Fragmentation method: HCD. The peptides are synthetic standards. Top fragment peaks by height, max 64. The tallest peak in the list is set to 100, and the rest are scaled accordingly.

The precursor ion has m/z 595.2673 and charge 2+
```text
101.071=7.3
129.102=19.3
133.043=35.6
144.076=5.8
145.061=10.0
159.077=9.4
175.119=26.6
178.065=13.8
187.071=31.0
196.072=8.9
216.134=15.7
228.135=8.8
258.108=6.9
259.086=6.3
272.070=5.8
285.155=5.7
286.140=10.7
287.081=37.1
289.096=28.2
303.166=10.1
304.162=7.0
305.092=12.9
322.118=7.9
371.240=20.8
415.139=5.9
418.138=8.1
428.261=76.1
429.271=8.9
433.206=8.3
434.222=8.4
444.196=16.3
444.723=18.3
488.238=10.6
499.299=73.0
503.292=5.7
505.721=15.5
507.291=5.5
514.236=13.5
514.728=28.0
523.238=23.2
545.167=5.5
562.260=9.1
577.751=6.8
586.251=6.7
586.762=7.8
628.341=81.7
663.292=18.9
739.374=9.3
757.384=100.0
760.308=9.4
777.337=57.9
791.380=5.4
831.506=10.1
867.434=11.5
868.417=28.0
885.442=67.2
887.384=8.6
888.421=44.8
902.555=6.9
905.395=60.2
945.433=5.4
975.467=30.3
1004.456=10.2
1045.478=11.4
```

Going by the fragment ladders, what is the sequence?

The precursor at m/z 595.2673, charge 2+, has a neutral mass of 1188.520 Da.

We read the y series from the C-terminus, starting from water plus a proton (19.018):
y1 175.119: +156.101 = R
y3 371.240: +196.121 = perhaps P + V (order unknown)
y4 428.261: +57.021 = G
y5 499.299: +71.038 = A
y6 628.341: +129.042 = E
y7 757.384: +129.043 = E
y8 885.442: +128.058 = Q
y9 1045.478: +160.036 = C(+57.02)
What remains between the final y ion and the whole peptide (MH+)? 144.05 = perhaps G + S (order unknown)

b ions in order from the N-terminus, measured from a proton (1.007):
b2 145.061: +144.054 = perhaps G + S (order unknown)
b3 305.092: +160.031 = C(+57.02)

That gives [144.054]C[Carbamidomethyl]QEEAG[196.121]R; these steps do not settle the rest.

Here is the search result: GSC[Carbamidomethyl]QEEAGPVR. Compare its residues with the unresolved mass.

GS weighs 144.053, for the gap of 144.054.
PV weighs 196.121, for the gap of 196.121.
The peptide's calculated mass is 1188.519 Da.

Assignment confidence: near certain, 99%
Peaks accounted for: 175.119 y1, 371.240 y3, 428.261 y4, 499.299 y5, 628.341 y6, 757.384 y7, 885.442 y8, 1045.478 y9, 523.238 y9^2+, 145.061 b2, 305.092 b3, 739.374 y7-H2O, 867.434 y8-H2O, 868.417 y8-NH3, 434.222 y8-H2O^2+, 514.236 y9-H2O^2+, 514.728 y9-NH3^2+, 287.081 b3-H2O, 415.139 b4-H2O, 545.167 b5-NH3, 258.108 QE internal, 289.096 C[Carbamidomethyl]Q internal, 418.138 C[Carbamidomethyl]QE internal, 101.071 immonium Q, 133.043 immonium C(cam)